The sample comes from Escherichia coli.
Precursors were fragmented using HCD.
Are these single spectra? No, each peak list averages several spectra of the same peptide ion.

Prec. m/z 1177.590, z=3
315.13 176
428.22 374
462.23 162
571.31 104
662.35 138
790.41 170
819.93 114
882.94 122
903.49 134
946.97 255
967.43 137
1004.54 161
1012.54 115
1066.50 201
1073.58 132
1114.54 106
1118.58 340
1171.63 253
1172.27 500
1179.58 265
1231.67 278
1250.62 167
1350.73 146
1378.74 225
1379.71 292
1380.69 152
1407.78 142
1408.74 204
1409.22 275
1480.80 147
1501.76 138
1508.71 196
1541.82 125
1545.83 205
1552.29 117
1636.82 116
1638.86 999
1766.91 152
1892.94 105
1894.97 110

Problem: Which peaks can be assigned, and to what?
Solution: 462.23 [y4], 662.35 [y6], 790.41 [y7], 903.49 [y8], 1004.54 [y9], 1118.58 [y10], 1231.67 [y11], 1378.74 [y12], 1541.82 [y13], 1638.86 [y14], 819.93 [y14 2+], 1766.91 [y15], 1894.97 [y16], 1501.76 [y25 2+], 1552.29 [y26 2+], 315.13 [b3], 428.22 [b4], 967.43 [b8], 1066.50 [b9], 1179.58 [b10], 1250.62 [b11], 1508.71 [b13], 1636.82 [b14], 882.94 [b15 2+], 1892.94 [b16], 946.97 [b16 2+]

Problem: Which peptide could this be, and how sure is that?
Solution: ANELTWHDVLAEEKQQPYFLNTLQTVASER
Estimated confidence: 99%

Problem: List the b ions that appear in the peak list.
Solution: b3, b4, b8, b9, b10, b11, b13, b14, b15 and b16.

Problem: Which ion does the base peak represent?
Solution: m/z 1638.86, ion y14, the last 14 residues (PYFLNTLQTVASER), charge 1+.

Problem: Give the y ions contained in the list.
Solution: y4, y6, y7, y8, y9, y10, y11, y12, y13, y14, y15, y16, y25 and y26.